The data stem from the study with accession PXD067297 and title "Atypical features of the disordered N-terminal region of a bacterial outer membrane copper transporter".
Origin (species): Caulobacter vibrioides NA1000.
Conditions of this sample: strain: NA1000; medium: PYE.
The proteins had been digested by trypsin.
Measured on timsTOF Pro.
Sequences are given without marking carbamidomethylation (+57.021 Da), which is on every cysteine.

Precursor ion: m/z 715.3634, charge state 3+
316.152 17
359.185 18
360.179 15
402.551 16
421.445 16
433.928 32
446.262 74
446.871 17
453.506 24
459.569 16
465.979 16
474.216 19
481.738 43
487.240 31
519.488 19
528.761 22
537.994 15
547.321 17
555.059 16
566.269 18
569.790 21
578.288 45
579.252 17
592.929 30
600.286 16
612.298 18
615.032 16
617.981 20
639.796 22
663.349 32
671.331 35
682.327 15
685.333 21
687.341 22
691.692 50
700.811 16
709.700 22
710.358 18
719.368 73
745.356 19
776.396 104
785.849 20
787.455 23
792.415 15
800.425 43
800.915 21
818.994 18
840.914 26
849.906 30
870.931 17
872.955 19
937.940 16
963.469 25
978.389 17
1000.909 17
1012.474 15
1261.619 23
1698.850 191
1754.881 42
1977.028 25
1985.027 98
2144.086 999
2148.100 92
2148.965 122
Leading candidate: ASLSADHKPTFSDLLDPTTK [high, 90%]
Modified residues: none
Molecular formula: C94H150N24O33
Calculated monoisotopic mass: 2143.0797 Da
Error: -5.3 ppm
Explained intensity: 52%
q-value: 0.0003
Taxon: Caulobacter vibrioides
Order not shown by the fragments: S2-D6, K8-F11, S12-D13, P17-K20
Fragment annotation: 446.262 = y4, 569.790 = b11-NH3(2+), 578.288 = b11(2+), 682.327 = b7, 691.692 = y19(3+), 709.700 = precursor-NH3(3+), 787.455 = y7, 792.415 = b15(2+), 800.425 = y14(2+), 840.914 = b16-H2O(2+), 849.906 = b16(2+), 1698.850 = b16, 2144.086 = precursor
Likely interfering peptide: FDQGAVTHEVVWGGDASITR (3+), giving 547.321 = y5, 719.368 = y7, 776.396 = y8, 1754.881 = y17